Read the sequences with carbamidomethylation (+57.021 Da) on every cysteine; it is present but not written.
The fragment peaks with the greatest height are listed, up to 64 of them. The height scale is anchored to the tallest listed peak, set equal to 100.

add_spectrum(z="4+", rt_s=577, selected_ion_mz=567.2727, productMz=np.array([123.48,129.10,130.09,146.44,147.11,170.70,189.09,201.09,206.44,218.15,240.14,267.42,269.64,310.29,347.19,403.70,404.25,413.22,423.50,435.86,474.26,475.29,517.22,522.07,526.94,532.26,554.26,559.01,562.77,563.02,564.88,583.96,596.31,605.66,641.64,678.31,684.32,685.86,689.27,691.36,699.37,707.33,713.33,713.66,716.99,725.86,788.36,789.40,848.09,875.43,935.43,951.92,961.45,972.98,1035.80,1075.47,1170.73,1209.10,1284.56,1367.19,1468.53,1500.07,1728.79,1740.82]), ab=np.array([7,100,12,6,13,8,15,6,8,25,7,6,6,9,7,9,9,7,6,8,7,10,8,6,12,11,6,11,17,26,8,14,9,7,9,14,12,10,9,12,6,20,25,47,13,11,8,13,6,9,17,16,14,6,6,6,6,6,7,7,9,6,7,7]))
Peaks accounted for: 129.10 [y1-H2O+], 130.09 [y1-NH3+], 147.11 [y1+], 201.09 [EA internal], 218.15 [y2+], 347.19 [y3+], 403.70 [y7++], 475.29 [y4+], 517.22 [b5+], 532.26 [y9++], 562.77 [precursor-H2O++++], 563.02 [precursor-NH3++++], 583.96 [y15+++], 596.31 [y10++], 684.32 [y18+++], 689.27 [b7+], 691.36 [y6+], 707.33 [b19+++], 713.33 [y19+++], 713.66 [y19+++ 13C], 788.36 [b14++], 789.40 [y13++], 875.43 [y15++], 935.43 [y8+], 961.45 [y17++]
Peptide: KSEGDGDKEEKKEDSEKEAK
P(correct): 99%
Modified residues: none
Formula: C91H152N26O41
Backbone bonds with an ion: 14 of 19
Species: Homo sapiens
Order taken from the database: G4-D5, G6-D7, K8-E10, S15-E16

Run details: The biological source of the sample is Homo sapiens. Experimental condition: clinical group: histologically normal; time: adult; material: ovary; extract: SDS-PAGE gel protein fractionation; method: gel fractionation, LTQ Orbitrap Elite; fraction: 08. Enzyme used for proteolysis: trypsin. Peptide fragmentation: HCD.